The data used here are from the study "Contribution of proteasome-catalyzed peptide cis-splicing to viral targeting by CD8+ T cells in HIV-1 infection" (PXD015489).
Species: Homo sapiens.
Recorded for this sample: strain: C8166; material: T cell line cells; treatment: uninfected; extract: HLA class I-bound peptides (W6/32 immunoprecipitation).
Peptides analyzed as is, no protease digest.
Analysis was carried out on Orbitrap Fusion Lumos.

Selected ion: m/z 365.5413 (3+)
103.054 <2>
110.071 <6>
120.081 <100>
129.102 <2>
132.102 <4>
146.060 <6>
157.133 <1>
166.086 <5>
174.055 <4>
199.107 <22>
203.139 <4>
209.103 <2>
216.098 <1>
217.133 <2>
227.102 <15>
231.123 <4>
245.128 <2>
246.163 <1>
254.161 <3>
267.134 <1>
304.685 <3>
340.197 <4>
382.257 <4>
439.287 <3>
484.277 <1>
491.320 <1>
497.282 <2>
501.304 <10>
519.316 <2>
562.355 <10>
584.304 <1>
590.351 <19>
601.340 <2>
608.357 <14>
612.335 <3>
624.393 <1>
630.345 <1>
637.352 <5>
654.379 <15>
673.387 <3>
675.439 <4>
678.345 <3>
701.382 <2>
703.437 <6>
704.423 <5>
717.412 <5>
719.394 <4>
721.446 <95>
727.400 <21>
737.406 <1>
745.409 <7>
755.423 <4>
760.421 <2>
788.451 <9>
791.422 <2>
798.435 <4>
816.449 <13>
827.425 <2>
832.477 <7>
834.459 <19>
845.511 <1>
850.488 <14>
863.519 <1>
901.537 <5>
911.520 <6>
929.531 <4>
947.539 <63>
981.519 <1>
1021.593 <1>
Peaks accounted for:
F immonium	120.081
y6	721.446
y8	947.539
PE-CO internal	199.107
PRKHA internal	590.351
PE internal	227.102
y7	850.488
y7-H2O	832.477
PEPRKH internal	745.409
H immonium	110.071
y6-NH3	704.423
y2	203.139
y1	132.102
y3	340.197
y8-H2O	929.531
PRK internal	382.257
b6	755.423
PR internal	254.161
PRKH internal	519.316
a2	217.133
HA internal	209.103
b2	245.128
b6-H2O	737.406
y5	624.393
Plausible peptides:
* FPEPRKHAL, 0.99
PTMs: none
Elemental formula: C51H79N15O12
Calculated monoisotopic mass: 1093.6033 Da
Share of listed intensity explained: 64%
Backbone bonds with an ion: 7 of 8
From protein: Chromosome alignment-maintaining phosphoprotein 1 (CHAMP1, Q96JM3)
Location: 551-559
Species: Homo sapiens
Order not shown by the fragments: R5-K6